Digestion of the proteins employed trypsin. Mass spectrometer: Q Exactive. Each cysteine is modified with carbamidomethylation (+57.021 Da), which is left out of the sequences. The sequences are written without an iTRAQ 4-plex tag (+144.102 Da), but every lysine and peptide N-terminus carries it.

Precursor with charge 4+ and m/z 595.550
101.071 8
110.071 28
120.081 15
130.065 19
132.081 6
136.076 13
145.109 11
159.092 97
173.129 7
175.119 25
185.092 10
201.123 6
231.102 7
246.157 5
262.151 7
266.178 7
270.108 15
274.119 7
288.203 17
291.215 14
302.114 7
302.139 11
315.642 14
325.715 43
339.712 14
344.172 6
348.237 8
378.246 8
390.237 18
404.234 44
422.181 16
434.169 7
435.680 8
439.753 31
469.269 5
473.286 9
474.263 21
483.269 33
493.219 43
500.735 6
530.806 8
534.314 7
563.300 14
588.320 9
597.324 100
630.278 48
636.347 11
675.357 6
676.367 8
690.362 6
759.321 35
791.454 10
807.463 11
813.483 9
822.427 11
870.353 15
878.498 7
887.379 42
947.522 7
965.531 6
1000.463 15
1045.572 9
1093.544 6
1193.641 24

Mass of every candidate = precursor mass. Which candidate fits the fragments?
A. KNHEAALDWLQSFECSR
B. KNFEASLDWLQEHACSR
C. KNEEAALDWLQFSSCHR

KNFEASLDWLQEHACSR, candidate B. Ion matches (b and y): 4 for A, 21 for B and 2 for C.

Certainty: high
What each peak is:
175.119: y1
262.151: y2
422.181: y3
493.219: y4
630.278: y5
315.642: y5++
759.321: y6
887.379: y7
1000.463: y8
500.735: y8++
266.178: b2++
339.712: b3++
807.463: b4
404.234: b4++
878.498: b5
439.753: b5++
965.531: b6
483.269: b6++
1193.641: b8
597.324: b8++
690.362: b9++
870.353: y7-NH3
435.680: y7-NH3++
947.522: b6-H2O
474.263: b6-H2O++
530.806: b7-H2O++
588.320: b8-H2O++
173.129: internal-SL-CO
201.123: internal-SL
274.119: internal-DW-CO
302.114: internal-DW
101.071: imm Q
110.071: imm H
120.081: imm F
159.092: imm W
145.109: cleaved tag